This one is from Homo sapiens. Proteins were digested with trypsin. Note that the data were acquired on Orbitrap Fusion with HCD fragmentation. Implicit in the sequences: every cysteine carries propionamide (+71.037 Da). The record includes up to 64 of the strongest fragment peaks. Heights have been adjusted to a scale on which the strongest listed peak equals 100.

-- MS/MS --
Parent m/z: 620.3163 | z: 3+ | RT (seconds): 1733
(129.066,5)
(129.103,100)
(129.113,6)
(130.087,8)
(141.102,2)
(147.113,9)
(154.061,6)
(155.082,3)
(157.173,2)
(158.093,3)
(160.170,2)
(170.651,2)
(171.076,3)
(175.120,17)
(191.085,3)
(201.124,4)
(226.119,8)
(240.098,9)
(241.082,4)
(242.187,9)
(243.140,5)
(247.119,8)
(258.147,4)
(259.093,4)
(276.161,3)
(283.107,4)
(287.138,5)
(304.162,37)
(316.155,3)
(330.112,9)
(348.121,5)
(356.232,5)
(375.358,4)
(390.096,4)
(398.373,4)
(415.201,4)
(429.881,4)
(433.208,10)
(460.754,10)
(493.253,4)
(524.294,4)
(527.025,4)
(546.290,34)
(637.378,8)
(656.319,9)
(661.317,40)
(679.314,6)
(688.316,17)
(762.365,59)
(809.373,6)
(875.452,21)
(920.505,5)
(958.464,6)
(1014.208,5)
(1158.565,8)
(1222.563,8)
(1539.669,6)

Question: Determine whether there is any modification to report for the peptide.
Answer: Yes, the peptide bears oxidation on H5 and oxidation on M8.

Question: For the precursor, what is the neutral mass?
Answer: 1857.927 Da, calculated as (m/z − 1.00728) × 3.

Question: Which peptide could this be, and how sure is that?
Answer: LKNKH[Oxidation]EAM[Oxidation]ITDLEER (0.90)

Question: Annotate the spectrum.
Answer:
175.120	y1
304.162	y2
433.208	y3
546.290	y4
661.317	y5
762.365	y6
875.452	y7
1222.563	y10
688.316	y11(2+)
809.373	y13(2+)
242.187	b2
356.232	b3
637.378	b5
158.093	y1-NH3
287.138	y2-NH3
415.201	y3-H2O
1158.565	y10-CH4SO
656.319	y11-CH4SO(2+)
679.314	y11-H2O(2+)
241.082	internal-EE-H2O
259.093	internal-EE
283.107	internal-H[Oxidation]E
330.112	internal-EAM[Oxidation]-H2O
348.121	internal-EAM[Oxidation]
524.294	internal-KNKH[Oxidation]
129.113	R immonium